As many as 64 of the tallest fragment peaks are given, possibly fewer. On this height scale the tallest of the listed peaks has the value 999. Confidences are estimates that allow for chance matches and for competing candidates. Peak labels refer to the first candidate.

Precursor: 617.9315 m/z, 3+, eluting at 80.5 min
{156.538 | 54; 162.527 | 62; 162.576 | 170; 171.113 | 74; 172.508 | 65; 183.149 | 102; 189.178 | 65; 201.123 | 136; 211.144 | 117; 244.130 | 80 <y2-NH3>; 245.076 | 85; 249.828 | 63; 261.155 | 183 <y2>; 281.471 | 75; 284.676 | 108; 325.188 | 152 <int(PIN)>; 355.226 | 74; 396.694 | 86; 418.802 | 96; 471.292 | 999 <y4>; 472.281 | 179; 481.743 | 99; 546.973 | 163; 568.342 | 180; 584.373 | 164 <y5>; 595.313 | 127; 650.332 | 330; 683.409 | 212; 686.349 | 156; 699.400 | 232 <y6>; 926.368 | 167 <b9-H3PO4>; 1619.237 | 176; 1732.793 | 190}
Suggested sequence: GGVHFT[Phospho]DDDEDIPINK 90%
Modified residues: phosphorylation on T6 | Calculated mass: 1850.7724 Da | Error: +0.2 ppm | Bonds covered: 4 of 15 | Protein: UPF0687 protein C20orf27 homolog (LOC113079383, A0A6P6NGY7)

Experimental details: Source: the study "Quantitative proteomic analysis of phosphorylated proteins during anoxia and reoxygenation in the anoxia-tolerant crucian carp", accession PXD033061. Material from Carassius carassius was analysed. Sample details: material: brain; extract: phosphopeptides (TiO2 enrichment). The digestion used trypsin. Instrument for these spectra: Q Exactive.